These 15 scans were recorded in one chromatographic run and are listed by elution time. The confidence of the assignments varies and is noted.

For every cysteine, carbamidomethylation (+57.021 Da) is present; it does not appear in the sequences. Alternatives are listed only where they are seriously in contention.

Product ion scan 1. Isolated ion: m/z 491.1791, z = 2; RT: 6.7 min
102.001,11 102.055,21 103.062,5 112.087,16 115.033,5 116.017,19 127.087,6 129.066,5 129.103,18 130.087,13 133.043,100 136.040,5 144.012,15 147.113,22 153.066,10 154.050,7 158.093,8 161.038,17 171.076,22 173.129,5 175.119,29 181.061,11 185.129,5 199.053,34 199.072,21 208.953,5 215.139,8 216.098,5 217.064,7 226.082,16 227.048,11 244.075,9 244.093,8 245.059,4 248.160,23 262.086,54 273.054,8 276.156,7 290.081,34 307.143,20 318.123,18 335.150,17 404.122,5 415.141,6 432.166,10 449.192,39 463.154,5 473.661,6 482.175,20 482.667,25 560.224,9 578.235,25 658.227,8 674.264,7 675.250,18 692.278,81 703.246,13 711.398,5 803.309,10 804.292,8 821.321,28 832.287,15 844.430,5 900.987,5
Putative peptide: CENENCR (99%)
PTMs: only the fixed ones
Precursor error: -0.4 ppm
Measured neutral mass: 980.344 Da
Order taken from the database: none
Peak labels: 102.055 (Imm-E); 112.087 (Imm-R-NH3); 133.043 (a1); 158.093 (y1-NH3); 175.119 (y1); 216.098 (internal EN-CO); 226.082 (internal EN-H2O); 244.093 (internal EN); 262.086 (a2); 290.081 (b2); 318.123 (y2-NH3); 335.150 (y2); 404.122 (b3); 432.166 (y3-NH3); 449.192 (y3); 482.175 (parent-H2O++); 482.667 (parent-NH3++); 560.224 (y4-H2O); 578.235 (y4); 674.264 (y5-H2O); 675.250 (y5-NH3); 692.278 (y5); 803.309 (y6-H2O); 804.292 (y6-NH3); 821.321 (y6)

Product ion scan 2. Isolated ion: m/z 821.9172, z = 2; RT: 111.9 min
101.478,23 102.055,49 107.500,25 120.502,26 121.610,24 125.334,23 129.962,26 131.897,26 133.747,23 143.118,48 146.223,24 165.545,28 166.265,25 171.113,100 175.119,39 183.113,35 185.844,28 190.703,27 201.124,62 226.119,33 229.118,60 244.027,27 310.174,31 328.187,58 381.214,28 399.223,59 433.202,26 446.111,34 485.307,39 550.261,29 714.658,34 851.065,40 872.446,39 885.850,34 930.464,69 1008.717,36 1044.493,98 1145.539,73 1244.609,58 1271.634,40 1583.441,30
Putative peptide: EVVAVTGDGTNDGPALK (90%)
PTMs: none
Precursor error: -0.7 ppm
Measured neutral mass: 1641.820 Da
Order taken from the database: E1-V2, G7-D8, G9-D12, G13-K17
Peak labels: 102.055 (a1); 143.118 (internal VA-CO); 171.113 (internal VA); 201.124 (a2); 226.119 (internal GPA); 229.118 (b2); 310.174 (b3-H2O); 328.187 (b3); 381.214 (b4-H2O); 399.223 (b4); 485.307 (y5); 872.446 (y9); 1044.493 (y11); 1145.539 (y12); 1244.609 (y13)

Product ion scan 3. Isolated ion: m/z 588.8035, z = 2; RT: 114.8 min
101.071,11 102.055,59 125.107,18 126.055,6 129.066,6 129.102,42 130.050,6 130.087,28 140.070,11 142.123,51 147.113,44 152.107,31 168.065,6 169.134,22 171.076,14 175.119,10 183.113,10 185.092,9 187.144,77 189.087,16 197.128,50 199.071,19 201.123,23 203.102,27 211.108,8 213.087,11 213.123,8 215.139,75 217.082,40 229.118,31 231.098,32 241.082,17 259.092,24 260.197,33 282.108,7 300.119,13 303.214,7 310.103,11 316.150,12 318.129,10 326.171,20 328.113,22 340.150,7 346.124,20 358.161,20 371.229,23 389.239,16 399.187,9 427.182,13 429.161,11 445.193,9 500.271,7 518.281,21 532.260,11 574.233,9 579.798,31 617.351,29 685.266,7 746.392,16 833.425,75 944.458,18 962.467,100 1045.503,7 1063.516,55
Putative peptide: LTESEVEELK (99%)
PTMs: none
Precursor error: +0.3 ppm
Measured neutral mass: 1175.592 Da
Order taken from the database: none
Peak labels: 102.055 (Imm-E); 129.102 (y1-H2O); 130.087 (y1-NH3); 147.113 (y1); 187.144 (a2); 189.087 (internal ES-CO); 197.128 (b2-H2O); 199.071 (internal ES-H2O); 201.123 (internal EV-CO); 203.102 (internal TE-CO); 211.108 (internal EV-H2O); 213.087 (internal TE-H2O); 215.139 (b2); 217.082 (internal ES); 229.118 (internal EV); 231.098 (internal TE); 241.082 (internal EE-H2O); 259.092 (internal EE); 260.197 (y2); 300.119 (internal TES-H2O); 316.150 (internal SEV); 318.129 (internal TES); 326.171 (b3-H2O); 328.113 (internal ESE-H2O); 340.150 (internal EVE-H2O); 346.124 (internal ESE); 358.161 (internal EVE); 371.229 (y3-H2O); 389.239 (y3); 445.193 (internal ESEV); 500.271 (y4-H2O); 518.281 (y4); 532.260 (y9++); 579.798 (parent-H2O++); 617.351 (y5); 746.392 (y6); 833.425 (y7); 944.458 (y8-H2O); 962.467 (y8); 1045.503 (y9-H2O); 1063.516 (y9)

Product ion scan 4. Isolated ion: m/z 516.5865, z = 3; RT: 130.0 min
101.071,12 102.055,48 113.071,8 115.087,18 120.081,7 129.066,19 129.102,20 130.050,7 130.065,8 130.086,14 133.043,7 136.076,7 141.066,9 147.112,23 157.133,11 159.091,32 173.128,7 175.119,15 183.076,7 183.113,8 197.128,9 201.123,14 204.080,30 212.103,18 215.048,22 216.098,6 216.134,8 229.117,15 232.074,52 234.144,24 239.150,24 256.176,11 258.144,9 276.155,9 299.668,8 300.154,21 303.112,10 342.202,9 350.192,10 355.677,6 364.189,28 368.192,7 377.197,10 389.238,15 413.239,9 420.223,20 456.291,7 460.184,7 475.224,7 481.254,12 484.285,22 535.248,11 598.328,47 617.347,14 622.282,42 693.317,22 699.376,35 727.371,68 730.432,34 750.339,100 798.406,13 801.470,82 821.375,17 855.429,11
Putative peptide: VRVENEAGASDWSK (99%)
PTMs: none
Precursor error: +0.1 ppm
Measured neutral mass: 1546.738 Da
Order taken from the database: V1-R2, V3-E4
Peak labels: 101.071 (internal AG-CO); 102.055 (Imm-E); 129.066 (internal AG); 129.102 (y1-H2O); 130.086 (y1-NH3); 147.112 (y1); 159.091 (Imm-W); 201.123 (internal VE-CO); 216.098 (internal GAS); 216.134 (y2-H2O); 229.117 (internal VE); 234.144 (y2); 239.150 (b2-NH3); 256.176 (b2); 299.668 (b5++); 355.677 (b6-NH3++); 364.189 (b6++); 420.223 (y3); 456.291 (a4); 460.184 (internal ASDW); 484.285 (b4); 535.248 (y4); 598.328 (b5); 622.282 (y5); 693.317 (y6); 699.376 (a6); 727.371 (b6); 750.339 (y7); 798.406 (b7); 821.375 (y8); 855.429 (b8)

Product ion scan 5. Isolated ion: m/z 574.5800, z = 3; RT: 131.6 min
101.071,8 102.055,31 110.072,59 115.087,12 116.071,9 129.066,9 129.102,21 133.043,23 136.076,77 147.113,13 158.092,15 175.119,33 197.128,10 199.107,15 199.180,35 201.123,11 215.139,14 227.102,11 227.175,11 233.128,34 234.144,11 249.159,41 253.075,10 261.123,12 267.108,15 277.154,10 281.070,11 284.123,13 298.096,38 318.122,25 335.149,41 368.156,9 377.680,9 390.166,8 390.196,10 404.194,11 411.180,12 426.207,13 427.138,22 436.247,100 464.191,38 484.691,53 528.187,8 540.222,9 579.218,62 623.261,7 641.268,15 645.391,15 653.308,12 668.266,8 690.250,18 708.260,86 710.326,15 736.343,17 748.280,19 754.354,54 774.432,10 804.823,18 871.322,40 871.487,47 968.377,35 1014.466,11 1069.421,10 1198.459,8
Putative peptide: ILCHETPYEDECR (99%)
PTMs: only the fixed ones
Precursor error: -0.2 ppm
Measured neutral mass: 1720.718 Da
Order taken from the database: none
Peak labels: 102.055 (Imm-E); 110.072 (Imm-H); 133.043 (Imm-C(cam)); 136.076 (Imm-Y); 158.092 (y1-NH3); 175.119 (y1); 199.107 (internal TP); 199.180 (a2); 227.175 (b2); 233.128 (internal PY-CO); 261.123 (internal PY); 267.108 (internal HE); 298.096 (internal CH); 318.122 (y2-NH3); 335.149 (y2); 368.156 (internal HET); 377.680 (b6++); 390.166 (internal PYE); 411.180 (internal LCH); 426.207 (b7++); 427.138 (internal CHE); 464.191 (y3); 484.691 (y7++); 528.187 (internal CHET); 540.222 (internal LCHE); 579.218 (y4); 653.308 (b5); 668.266 (y10++); 690.250 (y5-H2O); 708.260 (y5); 736.343 (b6-H2O); 748.280 (y11++); 754.354 (b6); 804.823 (y12++); 871.322 (y6); 968.377 (y7); 1014.466 (b8); 1069.421 (y8); 1198.459 (y9)

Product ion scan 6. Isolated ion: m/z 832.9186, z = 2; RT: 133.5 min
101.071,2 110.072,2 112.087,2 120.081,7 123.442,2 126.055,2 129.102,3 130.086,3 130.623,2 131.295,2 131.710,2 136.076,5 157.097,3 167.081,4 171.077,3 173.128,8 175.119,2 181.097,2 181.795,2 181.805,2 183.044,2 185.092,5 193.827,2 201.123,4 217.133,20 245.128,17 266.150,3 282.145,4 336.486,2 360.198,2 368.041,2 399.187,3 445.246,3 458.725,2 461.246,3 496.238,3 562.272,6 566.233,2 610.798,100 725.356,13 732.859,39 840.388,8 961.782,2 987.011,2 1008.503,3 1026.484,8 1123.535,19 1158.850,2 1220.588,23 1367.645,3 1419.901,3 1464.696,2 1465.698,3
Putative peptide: SIPFPPSVDYTTAGGR (99%)
PTMs: none
Precursor error: +1.2 ppm
Measured neutral mass: 1663.823 Da
Order taken from the database: S1-I2, S7-V8, Y10-T11, A13-G15
Peak labels: 112.087 (Imm-R-NH3); 120.081 (Imm-F); 136.076 (Imm-Y); 157.097 (internal PS-CO); 167.081 (internal PS-H2O); 173.128 (a2); 175.119 (y1); 185.092 (internal PS); 201.123 (b2); 217.133 (internal PF-CO); 245.128 (internal PF); 282.145 (internal PPS); 360.198 (y4); 399.187 (internal PSVD); 445.246 (b4); 461.246 (y5); 496.238 (internal PPSVD); 562.272 (y11++); 610.798 (y12++); 725.356 (y7); 732.859 (y14++); 840.388 (y8); 1026.484 (y10); 1123.535 (y11); 1220.588 (y12); 1367.645 (y13)

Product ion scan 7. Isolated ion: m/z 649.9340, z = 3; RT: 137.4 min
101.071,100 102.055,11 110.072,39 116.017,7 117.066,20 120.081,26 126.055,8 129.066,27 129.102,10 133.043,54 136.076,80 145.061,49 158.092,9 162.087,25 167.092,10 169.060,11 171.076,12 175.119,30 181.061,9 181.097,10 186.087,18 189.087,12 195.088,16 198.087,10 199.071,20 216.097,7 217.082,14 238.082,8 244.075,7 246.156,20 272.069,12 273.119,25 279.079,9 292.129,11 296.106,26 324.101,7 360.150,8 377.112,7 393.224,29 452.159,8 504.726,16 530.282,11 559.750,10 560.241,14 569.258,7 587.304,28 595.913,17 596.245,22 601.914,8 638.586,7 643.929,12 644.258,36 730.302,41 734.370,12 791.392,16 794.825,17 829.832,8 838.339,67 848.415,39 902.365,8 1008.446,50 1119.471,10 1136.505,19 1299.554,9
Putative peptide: SGQSECYQCGGFGHFAR (99%)
PTMs: only the fixed ones
Precursor error: +0.7 ppm
Measured neutral mass: 1946.780 Da
Order taken from the database: S1-G2, C6-Y7
Peak labels: 101.071 (Imm-Q); 102.055 (Imm-E); 110.072 (Imm-H); 117.066 (a2); 120.081 (Imm-F); 133.043 (Imm-C(cam)); 136.076 (Imm-Y); 145.061 (b2); 158.092 (y1-NH3); 167.092 (internal GH-CO); 175.119 (y1); 186.087 (internal GQ); 189.087 (internal SE-CO); 195.088 (internal GH); 198.087 (internal QS-H2O); 199.071 (internal SE-H2O); 216.097 (internal QS); 217.082 (internal SE); 246.156 (y2); 273.119 (b3); 292.129 (internal YQ); 296.106 (internal CY-CO); 324.101 (internal CY); 360.150 (b4); 377.112 (internal SEC); 393.224 (y3); 452.159 (internal CYQ); 504.726 (y9++); 530.282 (y4); 560.241 (y10-NH3++); 587.304 (y5); 601.914 (y15+++); 643.929 (parent-H2O+++); 644.258 (parent-NH3+++); 730.302 (y12++); 734.370 (y6); 791.392 (y7); 794.825 (y13++); 829.832 (y14-NH3++); 838.339 (y14++); 848.415 (y8); 902.365 (y15++); 1008.446 (y9); 1119.471 (y10-NH3); 1136.505 (y10)

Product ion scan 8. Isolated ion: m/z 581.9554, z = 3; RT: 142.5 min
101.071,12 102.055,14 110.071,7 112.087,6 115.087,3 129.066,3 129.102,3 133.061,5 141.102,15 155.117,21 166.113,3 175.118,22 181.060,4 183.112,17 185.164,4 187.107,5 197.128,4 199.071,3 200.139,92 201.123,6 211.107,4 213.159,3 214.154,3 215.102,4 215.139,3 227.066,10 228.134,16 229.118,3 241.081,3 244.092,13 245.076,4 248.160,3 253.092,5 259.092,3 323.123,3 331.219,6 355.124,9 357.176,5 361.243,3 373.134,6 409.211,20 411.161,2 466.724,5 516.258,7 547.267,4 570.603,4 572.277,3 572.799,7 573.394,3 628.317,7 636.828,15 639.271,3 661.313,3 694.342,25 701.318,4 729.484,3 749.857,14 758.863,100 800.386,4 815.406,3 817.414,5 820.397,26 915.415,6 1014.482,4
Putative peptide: NIEDQLVDVEEERR (99%)
PTMs: none
Precursor error: +0.5 ppm
Measured neutral mass: 1742.844 Da
Order taken from the database: V9-E12
Peak labels: 101.071 (Imm-Q); 102.055 (Imm-E); 112.087 (Imm-R-NH3); 166.113 (y2++); 175.118 (y1); 185.164 (internal LV-CO); 187.107 (internal VD-CO); 200.139 (a2); 201.123 (internal VE-CO); 211.107 (b2-NH3); 213.159 (internal LV); 215.102 (internal VD); 227.066 (internal ED-H2O); 228.134 (b2); 229.118 (internal VE); 241.081 (internal EE-H2O); 244.092 (internal DQ); 245.076 (internal ED); 259.092 (internal EE); 331.219 (y2); 355.124 (internal EDQ-H2O); 357.176 (b3); 373.134 (internal EDQ); 409.211 (y6++); 466.724 (y7++); 516.258 (y8++); 572.277 (y4-NH3); 572.799 (y9++); 628.317 (y10-NH3++); 636.828 (y10++); 694.342 (y11++); 701.318 (y5-NH3); 749.857 (y12-H2O++); 758.863 (y12++); 800.386 (y6-NH3); 815.406 (y13++); 817.414 (y6); 915.415 (y7-NH3); 1014.482 (y8-NH3)

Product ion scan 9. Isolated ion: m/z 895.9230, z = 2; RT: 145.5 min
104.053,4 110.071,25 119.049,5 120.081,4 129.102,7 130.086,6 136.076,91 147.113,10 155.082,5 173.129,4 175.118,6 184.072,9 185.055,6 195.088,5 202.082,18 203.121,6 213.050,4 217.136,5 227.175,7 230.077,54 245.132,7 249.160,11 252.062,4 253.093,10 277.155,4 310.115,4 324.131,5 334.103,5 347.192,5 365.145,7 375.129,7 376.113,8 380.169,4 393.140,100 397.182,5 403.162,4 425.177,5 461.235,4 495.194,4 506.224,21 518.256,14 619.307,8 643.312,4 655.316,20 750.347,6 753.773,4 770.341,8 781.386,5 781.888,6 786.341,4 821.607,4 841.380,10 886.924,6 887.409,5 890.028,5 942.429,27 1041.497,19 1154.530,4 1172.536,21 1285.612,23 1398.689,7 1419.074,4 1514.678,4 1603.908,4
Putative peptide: NDYILMVTADHGNAEK (99%)
PTMs: none
Precursor error: +0.5 ppm
Measured neutral mass: 1789.831 Da
Order taken from the database: N1-D2, A14-E15
Peak labels: 104.053 (Imm-M); 110.071 (Imm-H); 129.102 (y1-H2O); 130.086 (y1-NH3); 136.076 (Imm-Y); 147.113 (y1); 195.088 (internal HG); 202.082 (a2); 213.050 (b2-NH3); 217.136 (internal LM-CO); 227.175 (internal IL); 230.077 (b2); 245.132 (internal LM); 249.160 (internal YI-CO); 253.093 (internal DH); 277.155 (internal YI); 310.115 (internal DHG); 324.131 (internal ADH); 347.192 (y3); 365.145 (a3); 375.129 (b3-H2O); 376.113 (b3-NH3); 380.169 (internal HGNA); 393.140 (b3); 425.177 (internal TADH); 461.235 (y4); 506.224 (b4); 518.256 (y5); 619.307 (b5); 643.312 (y12++); 655.316 (y6); 750.347 (b6); 770.341 (y7); 781.386 (y14++); 781.888 (y14++ iso1); 841.380 (y8); 886.924 (parent-H2O++); 887.409 (parent-NH3++); 942.429 (y9); 1041.497 (y10); 1154.530 (y11-H2O); 1172.536 (y11); 1285.612 (y12)

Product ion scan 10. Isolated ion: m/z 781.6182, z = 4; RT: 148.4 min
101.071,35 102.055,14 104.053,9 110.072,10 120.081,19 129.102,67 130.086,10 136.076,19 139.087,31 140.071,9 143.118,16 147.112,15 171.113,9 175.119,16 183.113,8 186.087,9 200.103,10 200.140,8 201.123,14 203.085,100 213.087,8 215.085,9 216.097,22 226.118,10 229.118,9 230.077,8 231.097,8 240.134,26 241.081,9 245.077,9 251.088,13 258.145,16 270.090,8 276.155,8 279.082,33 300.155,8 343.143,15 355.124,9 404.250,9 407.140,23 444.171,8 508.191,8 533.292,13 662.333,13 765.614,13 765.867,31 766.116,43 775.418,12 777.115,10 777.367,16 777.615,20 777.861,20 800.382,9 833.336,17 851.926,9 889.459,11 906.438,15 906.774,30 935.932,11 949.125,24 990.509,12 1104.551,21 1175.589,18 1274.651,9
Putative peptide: MM[Oxidation]QTENDLDKAQEDLAVANTNLEEKEK (60%); else M[Oxidation]MQTENDLDKAQEDLAVANTNLEEKEK (40%)
The fragments leave the site open.
Measured neutral mass: 3122.444 Da
Peak labels, taking the likeliest candidate: 101.071 (Imm-Q); 102.055 (Imm-E); 104.053 (Imm-M); 129.102 (y1-H2O); 130.086 (y1-NH3); 147.112 (y1); 215.085 (b2-CH4SO); 251.088 (a2); 258.145 (y2-H2O); 276.155 (y2); 279.082 (b2); 300.155 (internal DLA); 343.143 (b3-CH4SO); 404.250 (y3); 407.140 (b3); 444.171 (internal AQED); 508.191 (b4); 533.292 (y4); 662.333 (y5); 765.614 (parent-CH4SO++++); 765.867 (parent-CH4SO++++ iso1); 766.116 (parent-CH4SO++++ iso2); 775.418 (y6); 777.115 (parent-H2O++++); 777.367 (parent-H2O++++ iso1); 777.615 (parent-H2O++++ iso2); 777.861 (parent-H2O++++ iso3); 833.336 (b14++); 851.926 (y15++); 889.459 (y7); 906.438 (y24+++); 906.774 (y24+++ iso1); 949.125 (y25+++); 990.509 (y8); 1104.551 (y9); 1175.589 (y10); 1274.651 (y11)

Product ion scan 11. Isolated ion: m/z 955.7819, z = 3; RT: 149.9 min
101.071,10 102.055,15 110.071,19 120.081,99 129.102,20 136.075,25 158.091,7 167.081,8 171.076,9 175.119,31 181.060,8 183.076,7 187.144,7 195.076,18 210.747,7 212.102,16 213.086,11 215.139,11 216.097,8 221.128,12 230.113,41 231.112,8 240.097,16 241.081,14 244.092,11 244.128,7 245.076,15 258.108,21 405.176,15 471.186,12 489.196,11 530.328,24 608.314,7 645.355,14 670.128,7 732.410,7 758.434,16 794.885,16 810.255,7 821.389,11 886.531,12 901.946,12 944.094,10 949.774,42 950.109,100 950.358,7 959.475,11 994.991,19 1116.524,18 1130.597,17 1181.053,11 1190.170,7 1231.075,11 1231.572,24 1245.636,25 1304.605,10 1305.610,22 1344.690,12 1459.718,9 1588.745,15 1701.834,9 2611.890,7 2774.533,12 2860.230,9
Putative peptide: QEFTQDEANTIEDVDEDKIDEIIR (99%)
PTMs: none
Precursor error: +1.4 ppm
Measured neutral mass: 2864.324 Da
Order taken from the database: Q1-E2, T4-Q5, D6-N9, E16-D17, E21-I23
Peak labels: 101.071 (a1); 102.055 (Imm-E); 120.081 (Imm-F); 158.091 (y1-NH3); 175.119 (y1); 187.144 (internal TI-CO); 215.139 (internal TI); 216.097 (internal NT); 230.113 (a2); 240.097 (b2-H2O); 241.081 (b2-NH3); 244.092 (internal QD); 244.128 (internal DK); 245.076 (internal DE); 258.108 (b2); 405.176 (b3); 489.196 (b4-NH3); 530.328 (y4); 645.355 (y5); 758.434 (y6); 794.885 (y13++); 886.531 (y7); 901.946 (y15++); 949.774 (parent-H2O+++); 950.109 (parent-NH3+++); 1116.524 (y19++); 1130.597 (y9); 1231.075 (y21++); 1231.572 (y21++ iso1); 1245.636 (y10); 1304.605 (y22++); 1344.690 (y11); 1459.718 (y12); 1588.745 (y13); 1701.834 (y14)

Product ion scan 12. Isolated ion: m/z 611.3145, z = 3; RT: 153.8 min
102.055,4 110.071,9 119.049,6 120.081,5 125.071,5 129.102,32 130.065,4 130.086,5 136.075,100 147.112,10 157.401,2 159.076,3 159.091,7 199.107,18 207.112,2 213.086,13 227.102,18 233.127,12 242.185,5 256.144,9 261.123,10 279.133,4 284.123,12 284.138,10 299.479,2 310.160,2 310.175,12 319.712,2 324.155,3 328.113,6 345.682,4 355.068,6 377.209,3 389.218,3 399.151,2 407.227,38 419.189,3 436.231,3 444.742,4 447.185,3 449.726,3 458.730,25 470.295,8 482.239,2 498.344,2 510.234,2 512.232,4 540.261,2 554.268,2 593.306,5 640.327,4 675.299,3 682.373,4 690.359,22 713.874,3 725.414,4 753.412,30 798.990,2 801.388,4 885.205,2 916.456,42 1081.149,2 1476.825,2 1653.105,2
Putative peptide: LKLDPDAYPEPWPYK (99%)
PTMs: none
Precursor error: +1.3 ppm
Measured neutral mass: 1830.922 Da
Order taken from the database: L1-K2, L3-D4, P5-D6, P9-E10
Peak labels: 102.055 (Imm-E); 129.102 (y1-H2O); 130.086 (y1-NH3); 136.075 (Imm-Y); 147.112 (y1); 159.091 (Imm-W); 199.107 (internal PE-CO); 213.086 (internal DP); 227.102 (internal PE); 233.127 (internal YP-CO); 242.185 (b2); 256.144 (internal PW-CO); 261.123 (internal YP); 284.123 (internal PDA); 284.138 (internal PW); 310.175 (y2); 324.155 (internal PEP); 328.113 (internal DPD); 345.682 (y5++); 377.209 (b7++); 389.218 (y3-H2O); 399.151 (internal DPDA); 407.227 (y3); 447.185 (internal PDAY); 449.726 (y7-H2O++); 458.730 (y7++); 470.295 (b4); 510.234 (internal PEPW); 540.261 (y8++); 593.306 (y4); 682.373 (b6); 690.359 (y5); 725.414 (a7); 753.412 (b7); 801.388 (y6-H2O); 916.456 (y7)

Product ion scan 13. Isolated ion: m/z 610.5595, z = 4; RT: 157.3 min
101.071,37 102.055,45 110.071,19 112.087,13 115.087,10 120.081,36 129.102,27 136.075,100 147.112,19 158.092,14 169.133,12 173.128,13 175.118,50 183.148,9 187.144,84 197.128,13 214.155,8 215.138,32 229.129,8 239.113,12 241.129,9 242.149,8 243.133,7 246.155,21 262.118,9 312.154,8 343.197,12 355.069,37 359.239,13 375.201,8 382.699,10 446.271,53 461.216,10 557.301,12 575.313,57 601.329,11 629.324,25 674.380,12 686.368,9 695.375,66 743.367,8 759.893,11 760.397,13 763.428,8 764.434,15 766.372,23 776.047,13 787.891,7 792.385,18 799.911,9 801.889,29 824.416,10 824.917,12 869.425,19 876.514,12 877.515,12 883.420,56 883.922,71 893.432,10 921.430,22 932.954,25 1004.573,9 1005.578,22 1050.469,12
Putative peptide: ITREEYEEPIRDAYVESLAR (99%)
PTMs: none
Precursor error: +0.5 ppm
Measured neutral mass: 2438.209 Da
Order taken from the database: R3-E5, P9-D12
Peak labels: 102.055 (Imm-E); 112.087 (Imm-R-NH3); 136.075 (Imm-Y); 158.092 (y1-NH3); 175.118 (y1); 187.144 (a2); 197.128 (b2-H2O); 215.138 (b2); 229.129 (y2-NH3); 246.155 (y2); 359.239 (y3); 446.271 (y4); 461.216 (b7++); 557.301 (y5-H2O); 575.313 (y5); 601.329 (a5); 629.324 (b5); 674.380 (y6); 686.368 (y12-H2O++); 695.375 (y12++); 759.893 (y13++); 760.397 (y13++ iso1); 766.372 (b12++); 776.047 (y19+++); 792.385 (b6); 801.889 (b13++); 824.416 (y14++); 824.917 (y14++ iso1); 883.420 (b14++); 883.922 (b14++ iso1); 893.432 (a7); 921.430 (b7); 932.954 (b15++); 1050.469 (b8)

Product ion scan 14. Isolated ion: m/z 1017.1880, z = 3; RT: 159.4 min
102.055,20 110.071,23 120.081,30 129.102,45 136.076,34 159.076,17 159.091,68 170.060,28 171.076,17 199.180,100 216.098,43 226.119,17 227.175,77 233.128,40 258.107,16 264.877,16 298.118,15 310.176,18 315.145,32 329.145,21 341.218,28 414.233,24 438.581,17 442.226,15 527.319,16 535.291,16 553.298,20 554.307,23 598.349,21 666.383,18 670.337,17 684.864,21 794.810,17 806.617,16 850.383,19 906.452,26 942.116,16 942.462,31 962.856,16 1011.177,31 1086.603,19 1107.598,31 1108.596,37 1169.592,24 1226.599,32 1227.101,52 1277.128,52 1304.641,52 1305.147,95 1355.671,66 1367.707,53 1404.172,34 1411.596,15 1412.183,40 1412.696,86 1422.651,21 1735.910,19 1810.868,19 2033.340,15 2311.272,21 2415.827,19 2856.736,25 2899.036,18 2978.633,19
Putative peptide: ILNTGVDNADLIWQEPYPSSGLIDKYK (90%)
PTMs: none
Precursor error: -0.7 ppm
Measured neutral mass: 3048.542 Da
Order taken from the database: G5-V6, D7-I12, W13-E15, P16-Y17, P18-L22, D24-K25, Y26-K27
Peak labels: 102.055 (Imm-E); 129.102 (y1-H2O); 136.076 (Imm-Y); 159.091 (Imm-W); 199.180 (a2); 227.175 (b2); 310.176 (y2); 329.145 (internal VDN); 341.218 (b3); 442.226 (internal PSSGL); 535.291 (y4-H2O); 553.298 (y4); 554.307 (y10++); 598.349 (b6); 666.383 (y5); 1011.177 (parent-H2O+++); 1107.598 (y10); 1108.596 (y10 iso1); 1226.599 (y21++); 1227.101 (y21++ iso1); 1304.641 (y23++); 1305.147 (y23++ iso1); 1367.707 (y12); 1412.183 (y25++); 1412.696 (y25++ iso1); 1810.868 (y15)

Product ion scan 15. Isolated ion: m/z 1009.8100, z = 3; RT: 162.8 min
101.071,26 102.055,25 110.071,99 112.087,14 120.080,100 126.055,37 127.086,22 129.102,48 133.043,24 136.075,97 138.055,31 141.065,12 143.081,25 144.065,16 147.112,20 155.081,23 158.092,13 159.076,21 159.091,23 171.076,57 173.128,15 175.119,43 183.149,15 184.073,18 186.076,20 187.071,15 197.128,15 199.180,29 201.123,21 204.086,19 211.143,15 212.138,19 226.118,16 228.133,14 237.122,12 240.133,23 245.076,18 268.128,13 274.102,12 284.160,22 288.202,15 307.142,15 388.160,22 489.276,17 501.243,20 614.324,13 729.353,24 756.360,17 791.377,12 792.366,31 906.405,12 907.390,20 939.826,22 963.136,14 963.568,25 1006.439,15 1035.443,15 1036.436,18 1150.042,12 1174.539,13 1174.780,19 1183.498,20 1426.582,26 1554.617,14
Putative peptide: YSHLIDPLSLTYAQNEFEDGMNSNLR (90%)
PTMs: none
Precursor error: +0.1 ppm
Measured neutral mass: 3026.408 Da
Order taken from the database: Y1-H3, P7-F17, G20-N22, S23-N24
Peak labels: 101.071 (Imm-Q); 102.055 (Imm-E); 110.071 (Imm-H); 112.087 (Imm-R-NH3); 120.080 (Imm-F); 136.075 (Imm-Y); 158.092 (y1-NH3); 175.119 (y1); 288.202 (y2); 388.160 (b3); 489.276 (y4); 501.243 (b4); 614.324 (b5); 729.353 (b6); 791.377 (y7); 906.405 (y8); 1035.443 (y9); 1150.042 (y20++)

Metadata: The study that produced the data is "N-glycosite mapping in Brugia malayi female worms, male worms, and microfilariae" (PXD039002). The sample is from Brugia malayi. Protease used: trypsin. Instrument | Q Exactive.